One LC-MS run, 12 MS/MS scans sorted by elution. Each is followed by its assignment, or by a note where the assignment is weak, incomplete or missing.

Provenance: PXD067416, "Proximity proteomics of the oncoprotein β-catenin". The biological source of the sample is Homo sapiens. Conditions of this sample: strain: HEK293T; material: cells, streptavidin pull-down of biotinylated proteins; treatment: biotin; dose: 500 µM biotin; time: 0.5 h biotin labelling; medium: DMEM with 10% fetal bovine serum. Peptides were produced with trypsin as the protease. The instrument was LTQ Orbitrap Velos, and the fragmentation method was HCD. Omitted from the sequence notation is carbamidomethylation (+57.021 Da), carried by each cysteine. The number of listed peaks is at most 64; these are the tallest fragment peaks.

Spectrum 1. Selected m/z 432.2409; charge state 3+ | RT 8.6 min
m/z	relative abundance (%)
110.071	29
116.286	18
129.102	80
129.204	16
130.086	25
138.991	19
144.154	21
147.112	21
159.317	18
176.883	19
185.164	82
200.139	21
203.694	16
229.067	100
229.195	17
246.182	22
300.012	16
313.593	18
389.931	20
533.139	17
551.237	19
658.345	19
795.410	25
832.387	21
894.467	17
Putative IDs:
1. VLSTVHTHSSVK 0.90
Monoisotopic mass: 1293.7041 Da | Precursor mass error: -2.5 ppm | Bonds covered: 5 of 11 | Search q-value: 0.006 | Taxon: Homo sapiens
Labelled peaks:
mz,ion
110.071,Imm-H
129.102,y1-H2O
130.086,y1-NH3
147.112,y1
185.164,a2
246.182,y2
658.345,y6
795.410,y7
894.467,y8

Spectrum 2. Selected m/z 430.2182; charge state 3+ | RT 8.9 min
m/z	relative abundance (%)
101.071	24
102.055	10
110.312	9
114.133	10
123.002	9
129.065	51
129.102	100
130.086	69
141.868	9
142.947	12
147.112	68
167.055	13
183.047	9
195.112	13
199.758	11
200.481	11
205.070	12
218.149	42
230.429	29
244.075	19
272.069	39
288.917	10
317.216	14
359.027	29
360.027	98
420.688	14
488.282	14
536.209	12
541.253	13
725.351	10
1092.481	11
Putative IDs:
1. QCIRENGNVAK 0.90
Monoisotopic mass: 1287.6354 Da | Precursor mass error: -2.0 ppm | Bonds covered: 4 of 10 | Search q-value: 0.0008 | Taxon: Homo sapiens
Labelled peaks:
mz,ion
101.071,a1
102.055,Imm-E
129.102,y1-H2O
130.086,y1-NH3
147.112,y1
218.149,y2
272.069,b2-NH3
317.216,y3
420.688,b7-H2O²⁺
488.282,y5
541.253,b4-NH3

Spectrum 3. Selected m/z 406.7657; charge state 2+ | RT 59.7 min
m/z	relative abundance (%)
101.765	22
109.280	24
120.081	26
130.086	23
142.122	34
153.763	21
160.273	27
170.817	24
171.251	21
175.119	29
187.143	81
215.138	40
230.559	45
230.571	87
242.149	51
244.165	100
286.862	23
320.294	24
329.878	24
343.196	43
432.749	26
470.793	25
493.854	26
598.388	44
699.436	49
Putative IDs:
1. ITIQIPK 0.50
2. none of these 0.50
Labelled peaks:
mz,ion
130.086,y1-NH3
187.143,a2
215.138,b2
244.165,y2
343.196,internal TIQ
598.388,y5
699.436,y6

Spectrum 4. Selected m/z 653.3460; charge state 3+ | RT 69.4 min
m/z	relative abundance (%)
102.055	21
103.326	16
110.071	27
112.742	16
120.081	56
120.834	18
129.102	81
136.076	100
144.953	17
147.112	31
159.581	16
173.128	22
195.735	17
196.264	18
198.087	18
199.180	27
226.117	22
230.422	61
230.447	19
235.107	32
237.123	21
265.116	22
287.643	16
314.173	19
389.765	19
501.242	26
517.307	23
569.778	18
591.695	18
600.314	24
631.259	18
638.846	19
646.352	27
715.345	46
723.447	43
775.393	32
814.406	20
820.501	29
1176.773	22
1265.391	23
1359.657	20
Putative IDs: no confident match

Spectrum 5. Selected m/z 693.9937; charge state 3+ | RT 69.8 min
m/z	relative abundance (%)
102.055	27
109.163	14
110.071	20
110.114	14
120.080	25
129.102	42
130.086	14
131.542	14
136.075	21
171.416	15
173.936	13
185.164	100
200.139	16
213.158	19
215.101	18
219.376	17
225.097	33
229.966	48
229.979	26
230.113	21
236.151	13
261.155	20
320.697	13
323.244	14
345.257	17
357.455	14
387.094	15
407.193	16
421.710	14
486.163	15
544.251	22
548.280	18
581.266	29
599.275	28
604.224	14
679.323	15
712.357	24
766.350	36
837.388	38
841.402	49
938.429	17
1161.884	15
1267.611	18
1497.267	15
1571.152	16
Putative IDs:
1. SHSSSILEVDSTASMGGWTK 0.90
Monoisotopic mass: 2078.9579 Da | Precursor mass error: +0.7 ppm | Bonds covered: 9 of 19 | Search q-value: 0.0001 | Taxon: Homo sapiens
Labelled peaks:
mz,ion
102.055,Imm-E
110.071,Imm-H
129.102,y1-H2O
130.086,y1-NH3
225.097,b2
548.280,y5
581.266,b6-H2O
599.275,b6
679.323,y6
712.357,b7
766.350,y7
837.388,y8
841.402,b8
938.429,y9

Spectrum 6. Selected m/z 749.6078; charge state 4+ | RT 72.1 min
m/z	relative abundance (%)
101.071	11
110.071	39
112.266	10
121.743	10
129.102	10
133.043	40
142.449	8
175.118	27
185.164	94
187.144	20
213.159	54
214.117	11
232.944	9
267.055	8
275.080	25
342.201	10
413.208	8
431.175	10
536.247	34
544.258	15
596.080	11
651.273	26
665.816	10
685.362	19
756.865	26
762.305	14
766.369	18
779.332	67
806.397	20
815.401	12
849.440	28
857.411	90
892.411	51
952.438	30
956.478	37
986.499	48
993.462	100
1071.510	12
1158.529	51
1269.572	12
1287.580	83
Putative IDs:
1. TRDYTVLHPSCLSVCNVTIQDTMER 0.90
Monoisotopic mass: 2994.3998 Da | Precursor mass error: +0.8 ppm | Bonds covered: 11 of 24 | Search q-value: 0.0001 | Taxon: Homo sapiens
Labelled peaks:
mz,ion
101.071,Imm-Q
110.071,Imm-H
133.043,Imm-C(cam)
175.118,y1
185.164,internal VL-CO
213.159,internal VL
214.117,internal NV
275.080,internal CN
536.247,b4
651.273,y5
665.816,b11²⁺
756.865,b13-H2O²⁺
762.305,y6-NH3
779.332,y6
806.397,b14-H2O²⁺
815.401,b14²⁺
849.440,b7
892.411,y7
952.438,b16²⁺
986.499,b8
993.462,y8

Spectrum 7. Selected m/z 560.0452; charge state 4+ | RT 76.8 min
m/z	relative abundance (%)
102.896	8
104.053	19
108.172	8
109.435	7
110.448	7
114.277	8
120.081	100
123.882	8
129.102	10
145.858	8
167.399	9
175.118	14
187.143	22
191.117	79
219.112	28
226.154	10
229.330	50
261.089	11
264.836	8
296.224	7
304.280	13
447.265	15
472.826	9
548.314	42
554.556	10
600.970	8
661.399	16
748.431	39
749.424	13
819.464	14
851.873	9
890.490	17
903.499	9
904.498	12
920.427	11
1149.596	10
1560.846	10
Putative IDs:
1. AFMESPKQILDSAASLTGSKR 0.90
Monoisotopic mass: 2236.1522 Da | Precursor mass error: -0.2 ppm | Bonds covered: 8 of 20 | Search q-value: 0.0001 | Taxon: Homo sapiens
Labelled peaks:
mz,ion
104.053,Imm-M
120.081,Imm-F
175.118,y1
191.117,a2
219.112,b2
226.154,internal PK
261.089,internal ME
447.265,y4
548.314,y5
661.399,y6
748.431,y7
819.464,y8
890.490,y9

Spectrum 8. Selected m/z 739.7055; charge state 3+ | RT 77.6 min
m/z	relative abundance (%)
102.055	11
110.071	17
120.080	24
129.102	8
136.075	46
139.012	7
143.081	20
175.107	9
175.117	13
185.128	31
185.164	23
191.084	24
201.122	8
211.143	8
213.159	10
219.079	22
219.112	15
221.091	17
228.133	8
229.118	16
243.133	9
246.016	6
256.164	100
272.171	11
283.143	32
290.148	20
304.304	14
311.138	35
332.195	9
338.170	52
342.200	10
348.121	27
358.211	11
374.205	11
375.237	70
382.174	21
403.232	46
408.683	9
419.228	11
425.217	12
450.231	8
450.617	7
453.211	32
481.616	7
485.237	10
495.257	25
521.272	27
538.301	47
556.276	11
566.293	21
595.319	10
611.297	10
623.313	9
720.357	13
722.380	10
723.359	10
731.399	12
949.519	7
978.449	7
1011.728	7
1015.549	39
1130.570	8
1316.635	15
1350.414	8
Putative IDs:
1. SMEIEVLVDADPVVDSSQKR 0.90
Monoisotopic mass: 2216.0995 Da | Precursor mass error: -2.2 ppm | Bonds covered: 7 of 19 | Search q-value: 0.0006 | Taxon: Homo sapiens
Labelled peaks:
mz,ion
102.055,Imm-E
175.117,y1
191.084,a2
219.079,b2
348.121,b3
720.357,y6
1015.549,y9
1130.570,y10
1316.635,y12

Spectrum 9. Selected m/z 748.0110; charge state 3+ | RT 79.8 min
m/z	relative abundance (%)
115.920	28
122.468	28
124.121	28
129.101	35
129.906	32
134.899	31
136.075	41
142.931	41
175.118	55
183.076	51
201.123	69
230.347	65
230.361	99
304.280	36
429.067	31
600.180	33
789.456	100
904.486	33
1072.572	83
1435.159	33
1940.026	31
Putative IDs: no confident match

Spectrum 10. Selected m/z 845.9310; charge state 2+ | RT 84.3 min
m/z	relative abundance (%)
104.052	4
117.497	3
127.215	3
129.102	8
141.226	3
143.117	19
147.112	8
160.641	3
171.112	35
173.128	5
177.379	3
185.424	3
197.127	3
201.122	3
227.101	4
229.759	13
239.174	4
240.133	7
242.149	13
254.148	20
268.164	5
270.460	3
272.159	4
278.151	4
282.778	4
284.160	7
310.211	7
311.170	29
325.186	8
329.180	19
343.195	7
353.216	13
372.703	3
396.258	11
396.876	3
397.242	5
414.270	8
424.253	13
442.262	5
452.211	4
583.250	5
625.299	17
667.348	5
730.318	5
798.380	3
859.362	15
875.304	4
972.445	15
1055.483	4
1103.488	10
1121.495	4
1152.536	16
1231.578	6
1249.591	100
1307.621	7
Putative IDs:
1. AVASLPPEQMFELMK 0.99
Monoisotopic mass: 1689.8470 Da | Precursor mass error: +0.3 ppm | Bonds covered: 10 of 14 | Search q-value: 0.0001
Labelled peaks:
mz,ion
104.052,Imm-M
129.102,y1-H2O
143.117,a2
147.112,y1
171.112,b2
173.128,internal SL-CO
201.122,internal SL
227.101,internal PE
242.149,b3
254.148,internal ASL-H2O
272.159,internal ASL
278.151,y2
311.170,b4-H2O
329.180,b4
414.270,a5
424.253,b5-H2O
442.262,b5
452.211,internal PPEQ
583.250,internal PPEQM
625.299,y10²⁺
667.348,y5
730.318,internal PPEQMF
798.380,y6
1055.483,y8
1152.536,y9
1231.578,y10-H2O
1249.591,y10

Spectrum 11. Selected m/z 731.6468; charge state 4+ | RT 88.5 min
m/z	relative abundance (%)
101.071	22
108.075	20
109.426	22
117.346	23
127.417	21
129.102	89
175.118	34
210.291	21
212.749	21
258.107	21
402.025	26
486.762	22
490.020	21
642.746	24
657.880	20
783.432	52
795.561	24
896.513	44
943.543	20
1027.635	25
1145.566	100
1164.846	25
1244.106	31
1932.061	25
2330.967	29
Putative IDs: no confident match

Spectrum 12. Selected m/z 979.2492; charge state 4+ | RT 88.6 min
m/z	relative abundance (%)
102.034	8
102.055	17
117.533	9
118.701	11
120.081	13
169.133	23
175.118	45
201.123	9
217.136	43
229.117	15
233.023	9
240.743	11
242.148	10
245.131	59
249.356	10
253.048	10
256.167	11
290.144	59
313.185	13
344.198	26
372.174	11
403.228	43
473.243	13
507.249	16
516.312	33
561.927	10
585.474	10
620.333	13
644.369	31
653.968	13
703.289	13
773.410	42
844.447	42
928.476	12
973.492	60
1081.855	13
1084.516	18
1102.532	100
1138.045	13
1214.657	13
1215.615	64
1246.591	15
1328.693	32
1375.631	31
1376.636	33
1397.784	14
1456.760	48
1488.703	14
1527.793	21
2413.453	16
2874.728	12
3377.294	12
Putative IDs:
1. LMVELSKSQDDEIGDGTTGVVVLAGALLEEAEQLLDR 0.99
Monoisotopic mass: 3912.9878 Da | Precursor mass error: -5.1 ppm | Bonds covered: 18 of 36 | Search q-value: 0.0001 | Taxon: Homo sapiens
Labelled peaks:
mz,ion
102.055,Imm-E
175.118,y1
201.123,internal LS
217.136,a2
229.117,internal VE
242.148,internal QL
245.131,b2
256.167,internal GVV
290.144,y2
313.185,internal LAGA
344.198,b3
372.174,internal LEE
403.228,y3
473.243,b4
516.312,y4
644.369,y5
773.410,y6
844.447,y7
973.492,y8
1084.516,y9-H2O
1102.532,y9
1215.615,y10
1246.591,b11
1328.693,y11
1375.631,b12
1376.636,b12+i
1456.760,y13
1527.793,y14